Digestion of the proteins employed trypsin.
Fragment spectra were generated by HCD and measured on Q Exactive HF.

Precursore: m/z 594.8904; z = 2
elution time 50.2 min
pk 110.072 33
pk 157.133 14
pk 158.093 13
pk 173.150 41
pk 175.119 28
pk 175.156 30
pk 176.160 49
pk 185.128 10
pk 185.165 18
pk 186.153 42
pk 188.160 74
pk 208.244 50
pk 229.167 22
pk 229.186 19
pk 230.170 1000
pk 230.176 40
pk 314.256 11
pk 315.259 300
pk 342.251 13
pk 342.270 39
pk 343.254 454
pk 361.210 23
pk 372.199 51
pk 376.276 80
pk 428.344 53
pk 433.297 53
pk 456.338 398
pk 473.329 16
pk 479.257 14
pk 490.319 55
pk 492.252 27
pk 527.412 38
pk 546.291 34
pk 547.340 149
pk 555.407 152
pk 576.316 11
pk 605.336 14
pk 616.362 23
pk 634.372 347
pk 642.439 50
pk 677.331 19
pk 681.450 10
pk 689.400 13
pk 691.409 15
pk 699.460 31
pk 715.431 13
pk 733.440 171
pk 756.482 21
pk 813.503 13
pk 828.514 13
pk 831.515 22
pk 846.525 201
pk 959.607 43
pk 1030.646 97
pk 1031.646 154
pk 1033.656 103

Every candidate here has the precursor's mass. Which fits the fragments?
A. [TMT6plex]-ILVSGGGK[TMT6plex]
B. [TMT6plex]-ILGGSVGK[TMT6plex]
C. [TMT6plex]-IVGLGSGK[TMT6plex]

Pick A, [TMT6plex]-ILVSGGGK[TMT6plex].

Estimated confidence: near certain, 99%
Fragment ions: 230.170 [cleaved tag], 315.259 [a1], 343.254 [b1], 376.276 [y1], 428.344 [a2], 433.297 [y2], 456.338 [b2], 490.319 [y3], 527.412 [a3], 547.340 [y4], 555.407 [b3], 616.362 [y5-H2O], 634.372 [y5], 642.439 [b4], 681.450 [b5-H2O], 699.460 [b5], 715.431 [y6-H2O], 733.440 [y6], 756.482 [b6], 813.503 [b7], 828.514 [y7-H2O], 846.525 [y7]